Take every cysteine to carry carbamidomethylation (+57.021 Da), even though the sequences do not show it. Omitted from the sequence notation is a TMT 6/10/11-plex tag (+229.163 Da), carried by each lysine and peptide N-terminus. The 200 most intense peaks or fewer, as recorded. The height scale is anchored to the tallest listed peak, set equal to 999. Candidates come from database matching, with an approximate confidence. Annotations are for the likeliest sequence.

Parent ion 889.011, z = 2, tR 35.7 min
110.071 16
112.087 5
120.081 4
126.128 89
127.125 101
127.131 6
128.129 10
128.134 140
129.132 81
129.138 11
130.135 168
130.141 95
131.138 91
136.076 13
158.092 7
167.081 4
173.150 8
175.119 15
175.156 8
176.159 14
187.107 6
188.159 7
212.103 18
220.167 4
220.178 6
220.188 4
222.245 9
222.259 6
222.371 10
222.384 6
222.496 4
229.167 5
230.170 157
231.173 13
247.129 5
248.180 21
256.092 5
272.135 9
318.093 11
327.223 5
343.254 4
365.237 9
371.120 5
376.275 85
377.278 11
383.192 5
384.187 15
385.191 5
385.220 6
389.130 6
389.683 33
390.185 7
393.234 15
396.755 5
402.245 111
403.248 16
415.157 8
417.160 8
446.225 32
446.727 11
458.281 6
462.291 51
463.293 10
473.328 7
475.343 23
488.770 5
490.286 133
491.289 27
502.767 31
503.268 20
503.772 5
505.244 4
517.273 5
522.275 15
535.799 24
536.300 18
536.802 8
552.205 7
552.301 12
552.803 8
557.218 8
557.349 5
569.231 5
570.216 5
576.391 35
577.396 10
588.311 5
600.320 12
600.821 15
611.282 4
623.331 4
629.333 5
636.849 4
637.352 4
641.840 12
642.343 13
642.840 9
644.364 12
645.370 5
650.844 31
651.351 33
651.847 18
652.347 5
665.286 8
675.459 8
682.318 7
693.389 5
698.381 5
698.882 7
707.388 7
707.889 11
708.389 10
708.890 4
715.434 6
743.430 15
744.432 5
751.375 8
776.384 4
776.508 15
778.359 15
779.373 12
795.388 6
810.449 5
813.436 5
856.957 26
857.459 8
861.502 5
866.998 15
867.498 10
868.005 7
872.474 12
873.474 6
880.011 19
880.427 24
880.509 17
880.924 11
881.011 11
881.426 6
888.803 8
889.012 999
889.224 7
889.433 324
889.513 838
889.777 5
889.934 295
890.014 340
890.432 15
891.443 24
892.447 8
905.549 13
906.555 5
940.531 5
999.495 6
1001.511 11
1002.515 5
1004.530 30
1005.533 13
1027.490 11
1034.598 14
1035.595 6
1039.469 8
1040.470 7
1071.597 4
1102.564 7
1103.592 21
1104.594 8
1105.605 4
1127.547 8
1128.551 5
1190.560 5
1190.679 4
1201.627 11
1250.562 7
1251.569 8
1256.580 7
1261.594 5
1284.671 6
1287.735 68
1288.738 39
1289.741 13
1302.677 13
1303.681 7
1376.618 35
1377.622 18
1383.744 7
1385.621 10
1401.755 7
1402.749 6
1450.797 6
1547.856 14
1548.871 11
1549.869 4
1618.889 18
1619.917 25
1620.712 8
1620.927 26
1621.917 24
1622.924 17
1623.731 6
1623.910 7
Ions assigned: tag reporter (126.128); tag reporter (127.125); tag reporter (127.131); tag reporter (128.129); tag reporter (128.134); tag reporter (129.132); tag reporter (129.138); tag reporter (130.135); tag reporter (130.141); tag reporter (131.138); imm Y (136.076); intact tag (230.170); intact tag M+1 (231.173); b1 (327.223); y1 (376.275); y1 M+1 (377.278); int PGVE (383.192); a2 (462.291); a2 M+1 (463.293); y2 (475.343); b2 (490.286); b2 M+1 (491.289); y3 (576.391); y3 M+1 (577.396); b4 (644.364); b4 M+1 (645.370); y4 (675.459); a5 (715.434); b5 (743.430); b5 M+1 (744.432); y5 (776.508); b6 (872.474); b6 M+1 (873.474); prec-H2O 2+ (880.011); prec-H2O 2+ M+1 (880.509); prec-H2O 2+ M+2 (881.011); prec 2+ (889.012); prec 2+ M+1 (889.513); prec 2+ M+2 (890.014); y6 (905.549); y6 M+1 (906.555); b7 (1001.511); b7 M+1 (1002.515); y7 (1034.598); y7 M+1 (1035.595); b8 (1102.564); y9 (1190.679); b9 (1201.627); b10-H2O (1284.671); y10 (1287.735); y10 M+1 (1288.738); y10 M+2 (1289.741); b10 (1302.677); b10 M+1 (1303.681); b11-H2O (1383.744); b11 (1401.755); b11 M+1 (1402.749); y11 (1450.797)
Candidate: PYPGVEETVTVK
How sure: 0.99
Formula: C76[13C]8H135N15[15N]2O24 | Monoisotopic mass: 1776.0075 Da | Matched intensity: 64% | Bond coverage: 11 of 11 | Observed mass: 1776.007 Da

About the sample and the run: The sample is from Oceanidesulfovibrio marinus. Recorded for this sample: run type: fraction series; strain: CS1; material: cells. Protein cleavage by trypsin. Setup: Q Exactive Plus, HCD.